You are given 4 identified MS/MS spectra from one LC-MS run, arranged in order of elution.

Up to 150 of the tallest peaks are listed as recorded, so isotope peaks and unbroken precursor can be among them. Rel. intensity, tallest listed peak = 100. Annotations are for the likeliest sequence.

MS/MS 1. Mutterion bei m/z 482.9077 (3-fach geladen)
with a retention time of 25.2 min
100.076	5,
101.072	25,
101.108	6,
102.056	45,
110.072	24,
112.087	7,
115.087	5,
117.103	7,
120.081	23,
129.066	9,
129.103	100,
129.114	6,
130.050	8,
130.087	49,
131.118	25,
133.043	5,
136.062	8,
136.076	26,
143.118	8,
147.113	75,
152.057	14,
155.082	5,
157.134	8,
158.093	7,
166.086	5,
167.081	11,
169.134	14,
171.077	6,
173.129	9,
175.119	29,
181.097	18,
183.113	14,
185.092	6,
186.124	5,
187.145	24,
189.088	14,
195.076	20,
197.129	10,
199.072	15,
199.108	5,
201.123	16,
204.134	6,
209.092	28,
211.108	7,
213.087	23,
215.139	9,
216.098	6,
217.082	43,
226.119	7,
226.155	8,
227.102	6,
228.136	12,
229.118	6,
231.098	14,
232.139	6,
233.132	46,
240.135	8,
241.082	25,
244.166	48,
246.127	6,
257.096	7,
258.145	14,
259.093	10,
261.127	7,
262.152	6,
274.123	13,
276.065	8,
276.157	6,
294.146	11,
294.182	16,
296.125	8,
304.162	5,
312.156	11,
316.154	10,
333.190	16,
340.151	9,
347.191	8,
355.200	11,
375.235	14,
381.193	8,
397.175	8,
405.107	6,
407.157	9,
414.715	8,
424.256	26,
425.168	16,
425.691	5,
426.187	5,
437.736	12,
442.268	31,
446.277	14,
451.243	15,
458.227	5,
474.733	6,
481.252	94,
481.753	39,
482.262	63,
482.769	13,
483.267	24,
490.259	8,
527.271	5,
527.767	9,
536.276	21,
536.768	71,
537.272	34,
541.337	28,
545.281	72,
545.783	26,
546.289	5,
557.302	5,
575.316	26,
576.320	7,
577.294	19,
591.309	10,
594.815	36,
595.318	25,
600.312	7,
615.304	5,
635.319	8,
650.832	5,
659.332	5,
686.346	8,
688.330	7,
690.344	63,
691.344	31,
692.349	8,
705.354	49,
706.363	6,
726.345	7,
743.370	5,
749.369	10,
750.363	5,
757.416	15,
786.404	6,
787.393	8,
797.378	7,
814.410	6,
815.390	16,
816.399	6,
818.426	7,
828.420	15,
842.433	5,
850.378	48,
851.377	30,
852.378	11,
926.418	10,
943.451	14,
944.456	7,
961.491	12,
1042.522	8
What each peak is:
101.072: immonium Q
101.108: immonium K
102.056: a1
112.087: immonium R-NH3
129.103: y1-H2O
129.114: immonium R
130.087: y1-NH3
147.113: y1
231.098: a2
241.082: b2-H2O
258.145: y2-H2O
259.093: b2
276.157: y2
340.151: b3-H2O
347.191: y3
381.193: y6^2
437.736: y7^2
458.227: y4-H2O
481.252: y8^2
481.753: y8^2 iso1
536.276: y9-H2O^2
536.768: y9-NH3^2
537.272: y9-NH3^2 iso1
545.281: y9^2
545.783: y9^2 iso1
546.289: y9^2 iso2
594.815: y10^2
595.318: y10^2 iso1
659.332: y11^2
743.370: y6-H2O
842.433: b7
961.491: y8
Rank 1: EEVQSLREEAEK, confident
Matched intensity: 35%
Cleavages seen: 10 of 11
Further peaks fit a co-eluting peptide: M[Oxidation]INTDLSR (2+), giving y1 175.119, b2 261.127, y2 262.152, y3 375.235, y4 490.259, y5 591.309, y6 705.354

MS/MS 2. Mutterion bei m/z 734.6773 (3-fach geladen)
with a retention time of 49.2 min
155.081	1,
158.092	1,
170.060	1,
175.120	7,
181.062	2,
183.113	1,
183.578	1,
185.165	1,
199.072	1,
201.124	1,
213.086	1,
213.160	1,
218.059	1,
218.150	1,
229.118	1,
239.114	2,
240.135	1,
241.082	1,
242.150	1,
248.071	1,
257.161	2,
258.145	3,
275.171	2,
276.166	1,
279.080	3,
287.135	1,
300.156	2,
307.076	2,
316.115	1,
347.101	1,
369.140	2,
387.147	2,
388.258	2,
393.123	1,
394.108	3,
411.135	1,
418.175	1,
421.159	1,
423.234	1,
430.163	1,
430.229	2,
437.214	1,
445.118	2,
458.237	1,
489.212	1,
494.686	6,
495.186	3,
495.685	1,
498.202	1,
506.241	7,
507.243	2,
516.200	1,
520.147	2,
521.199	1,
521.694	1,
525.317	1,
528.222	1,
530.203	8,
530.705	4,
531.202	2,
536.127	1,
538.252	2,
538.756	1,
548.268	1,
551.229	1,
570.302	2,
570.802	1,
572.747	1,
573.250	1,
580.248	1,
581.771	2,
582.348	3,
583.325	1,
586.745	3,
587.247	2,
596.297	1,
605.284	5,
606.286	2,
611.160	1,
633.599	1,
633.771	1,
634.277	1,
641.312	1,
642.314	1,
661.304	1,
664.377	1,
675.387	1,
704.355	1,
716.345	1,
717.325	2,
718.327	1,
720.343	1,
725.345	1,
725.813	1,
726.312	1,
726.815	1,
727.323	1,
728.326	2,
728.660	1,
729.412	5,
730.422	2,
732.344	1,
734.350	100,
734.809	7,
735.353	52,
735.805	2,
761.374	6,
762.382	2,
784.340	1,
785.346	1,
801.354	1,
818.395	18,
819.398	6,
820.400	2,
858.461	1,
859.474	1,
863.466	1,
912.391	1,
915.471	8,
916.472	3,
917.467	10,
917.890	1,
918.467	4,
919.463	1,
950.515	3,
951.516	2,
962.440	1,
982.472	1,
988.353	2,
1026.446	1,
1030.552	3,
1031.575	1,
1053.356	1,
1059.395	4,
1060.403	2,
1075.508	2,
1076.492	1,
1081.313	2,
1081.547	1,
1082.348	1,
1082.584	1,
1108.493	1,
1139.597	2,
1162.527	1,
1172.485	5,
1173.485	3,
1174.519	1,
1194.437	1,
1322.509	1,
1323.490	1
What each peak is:
155.081: b2-CH4SO
158.092: y1-NH3
175.120: y1
257.161: y2-NH3
421.159: b8-H2O^2
430.163: b8^2
494.686: b9^2
495.186: b9^2 iso1
495.685: b9^2 iso2
521.199: b10-H2O^2
521.694: b10-NH3^2
530.203: b10^2
530.705: b10^2 iso1
531.202: b10^2 iso2
548.268: y4
586.745: b11^2
587.247: b11^2 iso1
605.284: y5
606.286: y5 iso1
634.277: b12-H2O^2
704.355: y6
761.374: y7
762.382: y7 iso1
818.395: y8
819.398: y8 iso1
820.400: y8 iso2
917.467: y9
918.467: y9 iso1
919.463: y9 iso2
988.353: b9
1030.552: y10
1059.395: b10
1060.403: b10 iso1
1108.493: b11-CH4SO
1172.485: b11
1173.485: b11 iso1
Rank 1: AM[Oxidation]AHC[Carbamidomethyl]GSQEALIVGGVGC[Carbamidomethyl]NVR, confident
Matched intensity: 27%
Cleavages seen: 11 of 20

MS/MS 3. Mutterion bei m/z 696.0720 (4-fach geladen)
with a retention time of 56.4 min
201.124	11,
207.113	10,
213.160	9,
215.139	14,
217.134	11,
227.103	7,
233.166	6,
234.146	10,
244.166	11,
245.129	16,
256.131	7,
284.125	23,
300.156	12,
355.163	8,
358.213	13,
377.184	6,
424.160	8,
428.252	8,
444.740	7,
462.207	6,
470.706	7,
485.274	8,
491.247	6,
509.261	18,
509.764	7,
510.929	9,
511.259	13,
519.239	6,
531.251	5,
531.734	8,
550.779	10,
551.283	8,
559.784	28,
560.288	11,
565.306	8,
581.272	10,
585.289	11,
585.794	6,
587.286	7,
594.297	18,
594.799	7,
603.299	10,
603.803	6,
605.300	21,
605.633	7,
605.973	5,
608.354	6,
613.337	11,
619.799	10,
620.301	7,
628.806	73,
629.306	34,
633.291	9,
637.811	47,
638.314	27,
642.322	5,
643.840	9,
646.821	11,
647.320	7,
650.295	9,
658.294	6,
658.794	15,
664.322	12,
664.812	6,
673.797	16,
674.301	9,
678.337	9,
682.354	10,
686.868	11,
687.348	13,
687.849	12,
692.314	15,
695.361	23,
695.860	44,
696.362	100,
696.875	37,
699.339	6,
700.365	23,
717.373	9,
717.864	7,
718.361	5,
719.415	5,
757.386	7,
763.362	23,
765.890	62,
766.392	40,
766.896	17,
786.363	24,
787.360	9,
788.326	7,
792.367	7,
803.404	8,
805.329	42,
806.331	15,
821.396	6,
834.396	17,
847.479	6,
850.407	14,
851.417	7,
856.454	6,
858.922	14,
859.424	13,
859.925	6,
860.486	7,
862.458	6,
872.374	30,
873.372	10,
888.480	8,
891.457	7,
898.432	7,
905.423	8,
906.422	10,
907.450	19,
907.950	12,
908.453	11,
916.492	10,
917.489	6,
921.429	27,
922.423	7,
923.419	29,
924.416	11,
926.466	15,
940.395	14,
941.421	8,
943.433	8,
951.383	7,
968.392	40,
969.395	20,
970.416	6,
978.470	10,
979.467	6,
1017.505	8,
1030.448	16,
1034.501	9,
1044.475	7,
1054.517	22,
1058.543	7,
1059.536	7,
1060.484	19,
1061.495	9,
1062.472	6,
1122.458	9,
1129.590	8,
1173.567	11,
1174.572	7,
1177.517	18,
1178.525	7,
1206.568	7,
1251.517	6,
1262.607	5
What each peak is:
207.113: a2
234.146: y2
256.131: y4^2
284.125: internal-PGE
358.213: internal-PFI
424.160: internal-HNGD
510.929: y13^3
511.259: y4
519.239: b4
587.286: y10^2
605.300: y16^3
605.633: y16^3 iso1
608.354: internal-PFILH
643.840: y11^2
699.339: y6
717.373: y12^2
757.386: y13-NH3^2
765.890: y13^2
766.392: y13^2 iso1
766.896: y13^2 iso2
786.363: y7
787.360: y7 iso1
805.329: b7
806.331: b7 iso1
821.396: y14-H2O^2
850.407: y15-NH3^2
858.922: y15^2
859.424: y15^2 iso1
859.925: y15^2 iso2
898.432: y16-H2O^2
905.423: y8-H2O
907.450: y16^2
907.950: y16^2 iso1
908.453: y16^2 iso2
921.429: b16-NH3^2
923.419: y8
924.416: y8 iso1
940.395: a8
968.392: b8
969.395: b8 iso1
1060.484: y9
1061.495: y9 iso1
1122.458: b10
1173.567: y10
1174.572: y10 iso1
1251.517: b11
Rank 1: AYFHNGDYPGEPFILHHSTSYNSK, confident
Matched intensity: 34%
Cleavages seen: 15 of 23
Further peaks fit a co-eluting peptide: DRVEISPEQLSAASTEAER (3+), giving b6 700.365, y7 763.362, y8 834.396, b8 926.466, b9 1054.517

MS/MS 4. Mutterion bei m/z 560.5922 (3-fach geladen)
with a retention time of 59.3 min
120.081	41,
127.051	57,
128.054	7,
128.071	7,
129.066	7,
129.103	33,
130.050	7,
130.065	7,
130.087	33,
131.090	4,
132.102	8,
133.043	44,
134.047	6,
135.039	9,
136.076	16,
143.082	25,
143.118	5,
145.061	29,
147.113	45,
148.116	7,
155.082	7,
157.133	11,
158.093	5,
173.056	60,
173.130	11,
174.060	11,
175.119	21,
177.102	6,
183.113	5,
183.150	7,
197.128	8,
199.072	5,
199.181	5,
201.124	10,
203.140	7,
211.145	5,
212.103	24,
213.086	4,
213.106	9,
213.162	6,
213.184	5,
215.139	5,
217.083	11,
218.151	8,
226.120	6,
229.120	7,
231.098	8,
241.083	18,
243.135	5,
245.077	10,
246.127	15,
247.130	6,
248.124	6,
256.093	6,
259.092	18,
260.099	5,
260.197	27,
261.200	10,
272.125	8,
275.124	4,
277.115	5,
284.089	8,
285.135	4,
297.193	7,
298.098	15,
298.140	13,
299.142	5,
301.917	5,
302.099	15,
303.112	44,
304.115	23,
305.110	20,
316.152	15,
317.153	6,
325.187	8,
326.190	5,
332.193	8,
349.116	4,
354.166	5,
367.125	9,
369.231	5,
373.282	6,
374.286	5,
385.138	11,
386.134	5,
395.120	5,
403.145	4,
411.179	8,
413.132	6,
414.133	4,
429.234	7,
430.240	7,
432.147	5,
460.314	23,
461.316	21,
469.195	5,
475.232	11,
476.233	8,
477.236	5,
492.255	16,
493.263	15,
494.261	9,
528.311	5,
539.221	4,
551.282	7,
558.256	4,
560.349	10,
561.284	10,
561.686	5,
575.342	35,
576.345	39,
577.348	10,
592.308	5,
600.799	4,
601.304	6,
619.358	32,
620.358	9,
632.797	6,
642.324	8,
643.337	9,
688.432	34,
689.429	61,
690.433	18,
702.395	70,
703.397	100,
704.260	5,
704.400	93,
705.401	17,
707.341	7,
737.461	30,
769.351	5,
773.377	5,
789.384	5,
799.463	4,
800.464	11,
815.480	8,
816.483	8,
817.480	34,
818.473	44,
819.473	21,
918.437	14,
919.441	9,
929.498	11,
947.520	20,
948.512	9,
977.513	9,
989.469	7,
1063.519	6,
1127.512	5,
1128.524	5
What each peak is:
120.081: immonium F
129.103: y1-H2O
130.087: y1-NH3
131.090: y1-NH3 iso1
133.043: immonium C(cam)
134.047: immonium C(cam) iso1
143.082: b2
147.113: y1
148.116: y1 iso1
201.124: y2-NH3
218.151: y2
332.193: y3
528.311: y5-CH4SO
592.308: y5
600.799: y10-CH4SO^2
601.304: y10-CH4SO^2 iso1
632.797: y10^2
707.341: y6
769.351: y12^2
1063.519: y9-CH4SO
1127.512: y9
1128.524: y9 iso1
Rank 1: AALC[Carbamidomethyl]HFC[Carbamidomethyl]IDM[Oxidation]LNAK, probable
Matched intensity: 15%
Cleavages seen: 8 of 13
Further peaks fit a co-eluting peptide: GDEELDSLIK (2+), giving b2 173.056, y2 260.197, b3 302.099, y3 373.282, y4 460.314, y5 575.342

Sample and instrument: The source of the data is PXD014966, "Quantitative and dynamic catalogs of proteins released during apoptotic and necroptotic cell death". Biological source: Homo sapiens. Recorded for this sample: treatment: vehicle (DMSO); time: 7 h; method: label-free. Digestion enzyme: trypsin. Acquired with HCD fragmentation.